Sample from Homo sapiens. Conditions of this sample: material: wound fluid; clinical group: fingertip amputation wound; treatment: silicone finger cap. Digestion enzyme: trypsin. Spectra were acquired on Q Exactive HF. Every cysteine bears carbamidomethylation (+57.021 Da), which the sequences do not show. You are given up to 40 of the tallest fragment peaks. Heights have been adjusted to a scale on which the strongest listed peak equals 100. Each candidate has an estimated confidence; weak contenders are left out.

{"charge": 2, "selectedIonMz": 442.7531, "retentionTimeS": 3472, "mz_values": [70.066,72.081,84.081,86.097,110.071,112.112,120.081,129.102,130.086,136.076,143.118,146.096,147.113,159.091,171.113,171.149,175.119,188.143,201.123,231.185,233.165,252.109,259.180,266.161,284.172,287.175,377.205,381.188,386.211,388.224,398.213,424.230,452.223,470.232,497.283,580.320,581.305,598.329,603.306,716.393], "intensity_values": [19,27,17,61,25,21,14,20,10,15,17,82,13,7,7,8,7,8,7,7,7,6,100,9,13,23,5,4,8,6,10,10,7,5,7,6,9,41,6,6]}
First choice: [+26.0157]-IFTVNHK
Reliability: low, 50%
Measured neutral mass: 883.492 Da
Ion assignments: 147.113 [y1]; 284.172 [y2]; 398.213 [y3]; 497.283 [y4]; 598.329 [y5]; 287.175 [b2]; 388.224 [b3]; 129.102 [y1-H2O]; 130.086 [y1-NH3]; 266.161 [y2-H2O]; 381.188 [y3-NH3]; 580.320 [y5-H2O]; 581.305 [y5-NH3]; 112.112 [a1]; 259.180 [a2]; 201.123 [internal TV]; 252.109 [internal NH]; 452.223 [internal TVNH]; 72.081 [imm. V]; 84.081 [imm. K-NH3]; 86.097 [imm. L/I]; 110.071 [imm. H]; 120.081 [imm. F]